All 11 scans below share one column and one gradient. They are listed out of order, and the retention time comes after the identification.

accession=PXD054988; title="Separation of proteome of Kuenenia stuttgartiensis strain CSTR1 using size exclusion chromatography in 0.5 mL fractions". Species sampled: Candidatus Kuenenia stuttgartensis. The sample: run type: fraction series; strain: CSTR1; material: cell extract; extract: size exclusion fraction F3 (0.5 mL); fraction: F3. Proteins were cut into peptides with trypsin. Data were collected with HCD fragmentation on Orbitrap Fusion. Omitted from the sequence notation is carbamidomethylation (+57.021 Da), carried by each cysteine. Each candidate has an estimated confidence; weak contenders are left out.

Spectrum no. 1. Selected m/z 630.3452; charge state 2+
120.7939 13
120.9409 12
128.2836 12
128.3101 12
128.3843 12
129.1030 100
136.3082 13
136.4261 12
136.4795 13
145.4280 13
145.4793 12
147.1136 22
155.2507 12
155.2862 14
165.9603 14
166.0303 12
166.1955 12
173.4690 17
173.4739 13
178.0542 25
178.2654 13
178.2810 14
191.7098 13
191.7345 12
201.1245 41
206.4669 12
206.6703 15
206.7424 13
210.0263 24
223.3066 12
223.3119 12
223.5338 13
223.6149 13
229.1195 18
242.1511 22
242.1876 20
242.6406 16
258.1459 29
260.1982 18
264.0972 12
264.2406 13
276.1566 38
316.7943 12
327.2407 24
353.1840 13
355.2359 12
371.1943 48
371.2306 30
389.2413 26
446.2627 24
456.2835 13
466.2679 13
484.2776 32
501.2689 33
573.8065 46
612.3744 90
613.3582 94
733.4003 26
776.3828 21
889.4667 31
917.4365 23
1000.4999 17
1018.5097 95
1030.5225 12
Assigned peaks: 147.1136 y1 | 276.1566 y2 | 776.3828 y6 | 889.4667 y7 | 1018.5097 y8 | 573.8065 y9++ | 242.1876 b2 | 371.2306 b3 | 129.1030 y1-H2O | 258.1459 y2-H2O | 1000.4999 y8-H2O
Match: IKEINEEKEK (prob. 0.99)
Elution time: 14.1 minutes

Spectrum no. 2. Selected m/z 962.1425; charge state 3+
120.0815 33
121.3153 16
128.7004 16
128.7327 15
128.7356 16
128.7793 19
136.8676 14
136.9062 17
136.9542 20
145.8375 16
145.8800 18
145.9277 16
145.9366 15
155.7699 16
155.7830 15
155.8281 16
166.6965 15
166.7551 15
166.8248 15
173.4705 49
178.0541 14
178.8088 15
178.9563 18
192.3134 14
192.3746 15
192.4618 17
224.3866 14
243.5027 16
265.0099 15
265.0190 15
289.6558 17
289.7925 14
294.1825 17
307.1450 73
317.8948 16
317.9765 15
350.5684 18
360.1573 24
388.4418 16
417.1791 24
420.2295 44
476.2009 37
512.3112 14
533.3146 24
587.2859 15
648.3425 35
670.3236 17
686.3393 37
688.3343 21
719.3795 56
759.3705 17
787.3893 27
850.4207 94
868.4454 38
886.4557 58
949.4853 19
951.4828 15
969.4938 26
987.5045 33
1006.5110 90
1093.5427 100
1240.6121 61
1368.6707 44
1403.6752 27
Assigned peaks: 307.1450 y2 | 420.2295 y3 | 533.3146 y4 | 648.3425 y5 | 719.3795 y6 | 850.4207 y7 | 949.4853 y8 | 1006.5110 y9 | 1093.5427 y10 | 1240.6121 y11 | 1368.6707 y13 | 476.2009 b5 | 686.3393 b7 | 787.3893 b8 | 886.4557 b9 | 987.5045 b10 | 1403.6752 b14 | 868.4454 b9-H2O | 969.4938 b10-H2O | 360.1573 int PFD | 417.1791 int PFDG | 512.3112 int PITVT | 587.2859 int PFDGLG | 120.0815 immonium F
Match: TTTGDPITVTPFDGLGAFSGVMADIICK (prob. 0.99)
Elution time: 40.0 minutes

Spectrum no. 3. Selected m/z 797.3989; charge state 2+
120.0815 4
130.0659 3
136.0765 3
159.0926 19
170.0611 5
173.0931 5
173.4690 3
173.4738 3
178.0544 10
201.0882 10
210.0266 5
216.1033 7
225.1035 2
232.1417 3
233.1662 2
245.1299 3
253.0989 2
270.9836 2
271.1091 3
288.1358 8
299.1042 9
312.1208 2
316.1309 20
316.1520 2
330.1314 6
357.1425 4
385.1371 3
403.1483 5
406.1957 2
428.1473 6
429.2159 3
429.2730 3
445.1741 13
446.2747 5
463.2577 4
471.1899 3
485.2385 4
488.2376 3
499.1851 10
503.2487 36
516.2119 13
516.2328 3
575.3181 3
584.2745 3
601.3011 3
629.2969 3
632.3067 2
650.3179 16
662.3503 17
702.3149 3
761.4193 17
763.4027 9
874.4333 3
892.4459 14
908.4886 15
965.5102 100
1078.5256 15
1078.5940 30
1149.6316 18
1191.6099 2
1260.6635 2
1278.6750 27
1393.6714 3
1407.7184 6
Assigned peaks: 232.1417 y2 | 446.2747 y4 | 575.3181 y5 | 662.3503 y6 | 761.4193 y7 | 908.4886 y8 | 965.5102 y9 | 1078.5940 y10 | 1149.6316 y11 | 1278.6750 y12 | 1407.7184 y13 | 316.1309 b2 | 445.1741 b3 | 516.2119 b4 | 629.2969 b5 | 1260.6635 y12-H2O | 288.1358 a2 | 601.3011 a5 | 173.0931 int EA-CO | 201.0882 int EA | 312.1208 int EEA-H2O | 316.1520 int VSE | 330.1314 int EEA | 120.0815 immonium F | 159.0926 immonium W
Match: WEEAIGFVSETLGR (prob. 0.99)
Elution time: 31.0 minutes

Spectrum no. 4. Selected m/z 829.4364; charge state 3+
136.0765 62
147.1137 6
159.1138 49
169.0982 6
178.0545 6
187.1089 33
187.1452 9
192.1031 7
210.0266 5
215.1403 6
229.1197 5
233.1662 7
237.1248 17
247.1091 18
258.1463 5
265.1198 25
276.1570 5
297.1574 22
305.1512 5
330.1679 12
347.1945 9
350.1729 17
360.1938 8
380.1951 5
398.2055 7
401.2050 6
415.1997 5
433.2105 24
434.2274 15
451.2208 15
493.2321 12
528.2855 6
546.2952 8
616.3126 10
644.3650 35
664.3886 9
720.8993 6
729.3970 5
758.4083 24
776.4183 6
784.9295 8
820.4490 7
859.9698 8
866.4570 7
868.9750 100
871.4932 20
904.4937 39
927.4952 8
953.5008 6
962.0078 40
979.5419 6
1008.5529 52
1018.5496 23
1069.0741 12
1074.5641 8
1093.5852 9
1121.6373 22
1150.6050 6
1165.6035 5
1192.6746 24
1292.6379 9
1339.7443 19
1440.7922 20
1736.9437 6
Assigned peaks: 147.1137 y1 | 276.1570 y2 | 347.1945 y3 | 434.2274 y4 | 644.3650 y6 | 758.4083 y7 | 871.4932 y8 | 1008.5529 y9 | 1121.6373 y10 | 1192.6746 y11 | 1339.7443 y12 | 1440.7922 y13 | 720.8993 y13++ | 784.9295 y14++ | 820.4490 y15++ | 1736.9437 y16 | 868.9750 y16++ | 904.4937 y17++ | 962.0078 y18++ | 1018.5496 y19++ | 1069.0741 y20++ | 1150.6050 y21++ | 187.1089 b2 | 350.1729 b3 | 451.2208 b4 | 258.1463 y2-H2O | 330.1679 y3-NH3 | 776.4183 y14-NH3++ | 859.9698 y16-H2O++ | 953.5008 y18-NH3++ | 169.0982 b2-H2O | 433.2105 b4-H2O | 546.2952 b5-H2O | 159.1138 a2 | 187.1452 int TL-CO | 215.1403 int TL | 229.1197 int LD | 237.1248 int YT-CO | 247.1091 int YT-H2O | 265.1198 int YT | 297.1574 int PAQ | 398.2055 int PAQT | 401.2050 int TLDA | 493.2321 int YTLD | 616.3126 int PAQTFA | 136.0765 immonium Y
Match: SVYTLDAPAQTFAIHLNPLSAEK (prob. 0.99)
Elution time: 31.3 minutes

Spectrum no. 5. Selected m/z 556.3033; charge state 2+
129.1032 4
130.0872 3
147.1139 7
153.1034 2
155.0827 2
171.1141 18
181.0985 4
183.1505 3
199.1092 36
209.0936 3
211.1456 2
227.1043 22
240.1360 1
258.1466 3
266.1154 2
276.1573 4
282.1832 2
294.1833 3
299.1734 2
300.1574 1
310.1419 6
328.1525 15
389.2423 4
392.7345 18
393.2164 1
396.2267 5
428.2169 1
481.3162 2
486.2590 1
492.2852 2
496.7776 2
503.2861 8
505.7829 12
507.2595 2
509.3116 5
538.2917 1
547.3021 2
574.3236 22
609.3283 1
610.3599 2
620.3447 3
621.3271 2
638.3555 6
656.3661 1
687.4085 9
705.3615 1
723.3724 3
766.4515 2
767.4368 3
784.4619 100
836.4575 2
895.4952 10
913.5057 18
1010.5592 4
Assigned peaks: 147.1139 y1 | 276.1573 y2 | 389.2423 y3 | 503.2861 y4 | 574.3236 y5 | 687.4085 y6 | 784.4619 y7 | 392.7345 y7++ | 913.5057 y8 | 1010.5592 y9 | 505.7829 y9++ | 199.1092 b2 | 328.1525 b3 | 538.2917 b5 | 609.3283 b6 | 723.3724 b7 | 836.4575 b8 | 129.1032 y1-H2O | 130.0872 y1-NH3 | 258.1466 y2-H2O | 486.2590 y4-NH3 | 766.4515 y7-H2O | 767.4368 y7-NH3 | 895.4952 y8-H2O | 496.7776 y9-H2O++ | 181.0985 b2-H2O | 310.1419 b3-H2O | 705.3615 b7-H2O | 171.1141 a2 | 300.1574 a3 | 547.3021 precursor-H2O++ | 183.1505 int PI-CO | 209.0936 int PE-H2O | 211.1456 int PI | 227.1043 int PE | 282.1832 int PIA | 299.1734 int IAN | 396.2267 int PIAN | 428.2169 int ANLE | 509.3116 int PIANL | 638.3555 int PIANLE
Match: TPEPIANLEK (prob. 0.99)
Elution time: 19.9 minutes

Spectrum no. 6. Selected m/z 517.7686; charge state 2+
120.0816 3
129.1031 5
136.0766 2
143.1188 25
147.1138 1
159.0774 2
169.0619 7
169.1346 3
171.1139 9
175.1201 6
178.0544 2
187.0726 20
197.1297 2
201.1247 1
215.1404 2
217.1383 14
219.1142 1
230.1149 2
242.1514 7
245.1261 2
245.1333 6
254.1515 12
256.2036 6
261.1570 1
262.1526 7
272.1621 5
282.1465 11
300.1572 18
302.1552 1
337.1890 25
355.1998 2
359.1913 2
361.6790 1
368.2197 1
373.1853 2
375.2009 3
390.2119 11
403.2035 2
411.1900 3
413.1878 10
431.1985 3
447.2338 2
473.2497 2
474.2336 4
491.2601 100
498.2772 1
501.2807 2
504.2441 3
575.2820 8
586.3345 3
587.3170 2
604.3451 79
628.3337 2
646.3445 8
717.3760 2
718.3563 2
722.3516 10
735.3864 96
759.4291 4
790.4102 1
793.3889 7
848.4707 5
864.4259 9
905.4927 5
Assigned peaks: 175.1201 y1 | 262.1526 y2 | 390.2119 y3 | 491.2601 y4 | 604.3451 y5 | 735.3864 y6 | 848.4707 y7 | 905.4927 y8 | 187.0726 b2 | 300.1572 b3 | 431.1985 b4 | 245.1261 y2-NH3 | 373.1853 y3-NH3 | 473.2497 y4-H2O | 474.2336 y4-NH3 | 586.3345 y5-H2O | 587.3170 y5-NH3 | 717.3760 y6-H2O | 718.3563 y6-NH3 | 359.1913 y6-H2O++ | 169.0619 b2-H2O | 282.1465 b3-H2O | 413.1878 b4-H2O | 159.0774 a2 | 272.1621 a3 | 403.2035 a4 | 143.1188 int GI-CO | 171.1139 int GI | 197.1297 int IT-H2O | 215.1404 int IT | 217.1383 int IM-CO | 230.1149 int TQ | 245.1333 int IM | 302.1552 int GIM
Match: EGIMITQSR (prob. 0.99)
Elution time: 18.7 minutes

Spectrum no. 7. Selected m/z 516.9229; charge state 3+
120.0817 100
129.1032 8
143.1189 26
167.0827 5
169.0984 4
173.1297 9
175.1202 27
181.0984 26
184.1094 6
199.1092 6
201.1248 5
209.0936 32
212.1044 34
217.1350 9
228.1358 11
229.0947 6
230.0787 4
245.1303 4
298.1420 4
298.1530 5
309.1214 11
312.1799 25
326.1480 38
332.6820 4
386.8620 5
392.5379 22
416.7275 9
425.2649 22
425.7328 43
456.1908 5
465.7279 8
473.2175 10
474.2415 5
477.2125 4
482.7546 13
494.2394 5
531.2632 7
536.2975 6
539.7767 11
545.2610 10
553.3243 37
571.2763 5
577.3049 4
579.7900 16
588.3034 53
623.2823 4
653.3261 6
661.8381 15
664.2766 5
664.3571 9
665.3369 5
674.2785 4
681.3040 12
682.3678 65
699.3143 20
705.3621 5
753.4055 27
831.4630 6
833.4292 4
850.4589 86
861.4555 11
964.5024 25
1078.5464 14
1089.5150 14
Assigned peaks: 175.1202 y1 | 312.1799 y2 | 425.2649 y3 | 553.3243 y4 | 682.3678 y5 | 753.4055 y6 | 850.4589 y7 | 425.7328 y7++ | 964.5024 y8 | 482.7546 y8++ | 1078.5464 y9 | 539.7767 y9++ | 588.3034 y10++ | 392.5379 y10+++ | 661.8381 y11++ | 699.3143 b6 | 536.2975 y4-NH3 | 664.3571 y5-H2O | 665.3369 y5-NH3 | 332.6820 y5-H2O++ | 833.4292 y7-NH3 | 416.7275 y7-H2O++ | 474.2415 y8-NH3++ | 531.2632 y9-NH3++ | 579.7900 y10-NH3++ | 653.3261 y11-NH3++ | 209.0936 b2-H2O | 681.3040 b6-H2O | 199.1092 a2 | 169.0984 int PA | 184.1094 int PN-CO | 212.1044 int PN | 217.1350 int PF-CO | 229.0947 int NN | 245.1303 int PF | 298.1420 int PAE | 326.1480 int PNN | 473.2175 int FPNN | 494.2394 int PNNPA | 623.2823 int PNNPAE | 120.0817 immonium F
Match: EPFPNNPAEQLHR (prob. 0.99)
Elution time: 20.0 minutes

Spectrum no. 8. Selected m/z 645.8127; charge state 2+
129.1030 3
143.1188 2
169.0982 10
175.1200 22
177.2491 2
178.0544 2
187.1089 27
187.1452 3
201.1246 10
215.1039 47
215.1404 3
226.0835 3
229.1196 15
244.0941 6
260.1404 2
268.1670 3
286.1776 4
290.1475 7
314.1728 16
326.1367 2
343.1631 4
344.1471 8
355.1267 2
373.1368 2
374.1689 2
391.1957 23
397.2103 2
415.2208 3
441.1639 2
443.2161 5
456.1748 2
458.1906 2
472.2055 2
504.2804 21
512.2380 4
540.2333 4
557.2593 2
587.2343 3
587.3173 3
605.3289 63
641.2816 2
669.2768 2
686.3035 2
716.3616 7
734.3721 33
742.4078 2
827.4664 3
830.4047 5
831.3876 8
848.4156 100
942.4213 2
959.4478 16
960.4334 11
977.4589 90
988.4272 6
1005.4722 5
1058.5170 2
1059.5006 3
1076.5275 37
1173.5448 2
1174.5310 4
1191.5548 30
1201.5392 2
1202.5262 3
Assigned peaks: 175.1200 y1 | 290.1475 y2 | 391.1957 y3 | 504.2804 y4 | 605.3289 y5 | 734.3721 y6 | 848.4156 y7 | 977.4589 y8 | 1076.5275 y9 | 1191.5548 y10 | 215.1039 b2 | 314.1728 b3 | 443.2161 b4 | 557.2593 b5 | 686.3035 b6 | 374.1689 y3-NH3 | 587.3173 y5-H2O | 716.3616 y6-H2O | 830.4047 y7-H2O | 831.3876 y7-NH3 | 959.4478 y8-H2O | 960.4334 y8-NH3 | 1058.5170 y9-H2O | 1059.5006 y9-NH3 | 1173.5448 y10-H2O | 1174.5310 y10-NH3 | 540.2333 b5-NH3 | 669.2768 b6-NH3 | 187.1089 a2 | 286.1776 a3 | 415.2208 a4 | 187.1452 int TL-CO | 201.1246 int VE-CO | 215.1404 int TL | 226.0835 int EN-H2O | 229.1196 int VE | 244.0941 int EN | 326.1367 int DVE-H2O | 343.1631 int VEN | 344.1471 int DVE | 355.1267 int ENE-H2O | 373.1368 int ENE | 458.1906 int DVEN | 472.2055 int VENE
Match: VDVENETLTDR (prob. 0.99)
Elution time: 18.6 minutes

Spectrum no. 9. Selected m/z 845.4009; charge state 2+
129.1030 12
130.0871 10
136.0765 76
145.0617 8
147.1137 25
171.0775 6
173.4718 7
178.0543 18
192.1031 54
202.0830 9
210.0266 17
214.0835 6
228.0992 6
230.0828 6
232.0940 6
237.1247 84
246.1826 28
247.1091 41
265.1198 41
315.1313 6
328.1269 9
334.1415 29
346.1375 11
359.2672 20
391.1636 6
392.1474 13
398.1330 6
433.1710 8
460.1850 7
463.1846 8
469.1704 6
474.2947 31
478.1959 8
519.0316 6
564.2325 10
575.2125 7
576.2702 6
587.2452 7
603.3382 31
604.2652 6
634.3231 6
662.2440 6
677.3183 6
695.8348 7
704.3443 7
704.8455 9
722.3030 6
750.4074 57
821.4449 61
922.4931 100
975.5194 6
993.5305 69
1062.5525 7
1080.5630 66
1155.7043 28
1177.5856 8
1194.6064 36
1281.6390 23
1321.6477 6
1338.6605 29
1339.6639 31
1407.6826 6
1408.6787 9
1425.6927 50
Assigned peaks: 147.1137 y1 | 246.1826 y2 | 359.2672 y3 | 474.2947 y4 | 603.3382 y5 | 750.4074 y6 | 821.4449 y7 | 922.4931 y8 | 993.5305 y9 | 1080.5630 y10 | 1194.6064 y11 | 1281.6390 y12 | 1338.6605 y13 | 1425.6927 y14 | 265.1198 b2 | 129.1030 y1-H2O | 130.0871 y1-NH3 | 975.5194 y9-H2O | 1062.5525 y10-H2O | 1177.5856 y11-NH3 | 1407.6826 y14-H2O | 1408.6787 y14-NH3 | 704.3443 y14-H2O++ | 247.1091 b2-H2O | 334.1415 b3-H2O | 391.1636 b4-H2O | 478.1959 b5-H2O | 237.1247 a2 | 145.0617 int SG | 202.0830 int SN | 214.0835 int SGS-H2O | 232.0940 int SGS | 346.1375 int SGSN | 392.1474 int FED | 463.1846 int AFED | 136.0765 immonium Y | 704.8455 y14-H2O++ isotope | 1339.6639 y13 isotope
Match: YTSGSNSATAFEDIVK (prob. 0.99)
Elution time: 24.3 minutes

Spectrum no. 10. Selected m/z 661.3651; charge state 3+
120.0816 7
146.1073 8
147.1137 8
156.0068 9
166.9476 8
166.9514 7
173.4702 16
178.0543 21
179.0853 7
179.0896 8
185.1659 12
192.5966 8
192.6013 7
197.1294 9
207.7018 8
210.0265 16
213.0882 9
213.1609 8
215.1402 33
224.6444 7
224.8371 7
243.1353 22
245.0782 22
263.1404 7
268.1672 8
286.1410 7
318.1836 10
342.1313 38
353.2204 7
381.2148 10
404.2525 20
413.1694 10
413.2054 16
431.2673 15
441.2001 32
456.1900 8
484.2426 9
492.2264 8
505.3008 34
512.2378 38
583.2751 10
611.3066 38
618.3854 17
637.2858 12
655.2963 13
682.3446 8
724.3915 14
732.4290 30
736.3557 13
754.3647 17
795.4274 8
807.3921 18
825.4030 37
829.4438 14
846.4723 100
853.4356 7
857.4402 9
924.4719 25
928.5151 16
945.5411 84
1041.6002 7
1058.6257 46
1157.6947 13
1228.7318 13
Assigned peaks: 147.1137 y1 | 404.2525 y4 | 505.3008 y5 | 618.3854 y6 | 732.4290 y7 | 846.4723 y8 | 945.5411 y9 | 1058.6257 y10 | 1157.6947 y11 | 1228.7318 y12 | 243.1353 b2 | 655.2963 b6 | 754.3647 b7 | 825.4030 b8 | 924.4719 b9 | 829.4438 y8-NH3 | 928.5151 y9-NH3 | 1041.6002 y10-NH3 | 637.2858 b6-H2O | 736.3557 b7-H2O | 807.3921 b8-H2O | 215.1402 a2 | 185.1659 int VI-CO | 213.0882 int PD | 213.1609 int VI | 245.0782 int DE | 342.1313 int PDE | 413.1694 int APDE | 441.2001 int PDEV | 512.2378 int PDEVA | 611.3066 int PDEVAV
Match: ELAPDEVAVIVNNLTGSIK (prob. 0.99)
Elution time: 36.9 minutes

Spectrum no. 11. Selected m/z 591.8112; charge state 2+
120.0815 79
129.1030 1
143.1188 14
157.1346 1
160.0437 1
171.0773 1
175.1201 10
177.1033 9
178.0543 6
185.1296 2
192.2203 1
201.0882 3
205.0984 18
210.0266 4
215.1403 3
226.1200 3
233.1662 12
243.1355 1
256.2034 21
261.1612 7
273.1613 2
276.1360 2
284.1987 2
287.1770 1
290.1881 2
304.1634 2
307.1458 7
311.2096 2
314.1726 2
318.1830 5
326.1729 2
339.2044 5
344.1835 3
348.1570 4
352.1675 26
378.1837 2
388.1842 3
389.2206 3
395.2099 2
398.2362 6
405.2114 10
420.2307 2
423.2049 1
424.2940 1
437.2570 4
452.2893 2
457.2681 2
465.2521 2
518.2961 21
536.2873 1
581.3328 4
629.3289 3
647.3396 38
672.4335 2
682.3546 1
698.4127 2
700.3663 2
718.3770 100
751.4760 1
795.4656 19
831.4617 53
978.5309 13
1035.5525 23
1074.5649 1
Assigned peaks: 175.1201 y1 | 304.1634 y2 | 405.2114 y3 | 518.2961 y4 | 647.3396 y5 | 718.3770 y6 | 831.4617 y7 | 978.5309 y8 | 1035.5525 y9 | 205.0984 b2 | 352.1675 b3 | 465.2521 b4 | 536.2873 b5 | 388.1842 y3-NH3 | 629.3289 y5-H2O | 700.3663 y6-H2O | 177.1033 a2 | 437.2570 a4 | 157.1346 int LA-CO | 185.1296 int LA | 201.0882 int AE | 215.1403 int IT | 233.1662 int FL-CO | 243.1355 int EI | 261.1612 int FL | 314.1726 int LAE | 318.1830 int GFL | 326.1729 int EIT-H2O | 344.1835 int EIT | 389.2206 int GFLA | 120.0815 immonium F
Match: FGFLAEITER (prob. 0.99)
Elution time: 30.3 minutes